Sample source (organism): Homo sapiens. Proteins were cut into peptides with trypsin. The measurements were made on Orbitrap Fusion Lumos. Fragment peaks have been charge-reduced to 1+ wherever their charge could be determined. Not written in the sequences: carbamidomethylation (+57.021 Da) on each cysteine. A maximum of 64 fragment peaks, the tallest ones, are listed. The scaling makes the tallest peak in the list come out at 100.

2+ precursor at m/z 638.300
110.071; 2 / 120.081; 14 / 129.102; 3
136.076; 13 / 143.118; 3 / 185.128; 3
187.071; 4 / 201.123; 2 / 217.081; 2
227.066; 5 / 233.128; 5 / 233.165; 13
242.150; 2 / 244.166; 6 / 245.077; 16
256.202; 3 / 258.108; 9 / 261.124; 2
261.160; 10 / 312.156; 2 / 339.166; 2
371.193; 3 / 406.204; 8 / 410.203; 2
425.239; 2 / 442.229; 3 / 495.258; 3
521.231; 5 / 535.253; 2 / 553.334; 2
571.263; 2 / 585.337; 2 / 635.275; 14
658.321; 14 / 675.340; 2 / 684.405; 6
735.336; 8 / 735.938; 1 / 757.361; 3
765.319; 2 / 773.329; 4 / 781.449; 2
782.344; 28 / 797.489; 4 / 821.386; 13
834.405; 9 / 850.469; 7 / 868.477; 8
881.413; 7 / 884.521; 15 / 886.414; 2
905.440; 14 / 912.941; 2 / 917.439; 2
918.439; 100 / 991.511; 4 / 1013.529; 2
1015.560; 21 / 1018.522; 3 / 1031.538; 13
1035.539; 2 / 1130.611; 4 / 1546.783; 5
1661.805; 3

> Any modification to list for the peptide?
Yes, the peptide bears a heavy SILAC label on R9.

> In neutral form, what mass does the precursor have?
1274.585 Da = 2 × (m/z − 1.00728).

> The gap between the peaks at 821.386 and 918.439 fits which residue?
The spacing comes out at 97.053. That corresponds to proline (P), residue mass 97.053.

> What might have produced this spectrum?
EDIPYYFYR[Label:13C(6)15N(4)] (prob. 99%)

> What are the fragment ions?
imm. F = 120.08, imm. Y = 136.08, y1 = 185.13, a2 = 217.08, b2-H2O = 227.07, internal PY-CO = 233.13, b2 = 245.08, internal PY = 261.12, y3 = 495.26, y4 = 658.32, y5 = 821.39, y6 = 918.44

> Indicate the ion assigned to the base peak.
Ion: y6. m/z: 918.439. Corresponds to the last 6 residues (PYYFYR), charge 1+.

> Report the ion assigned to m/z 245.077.
Peak at m/z 245.077, assigned b2: the first 2 residues (ED), charge 1+.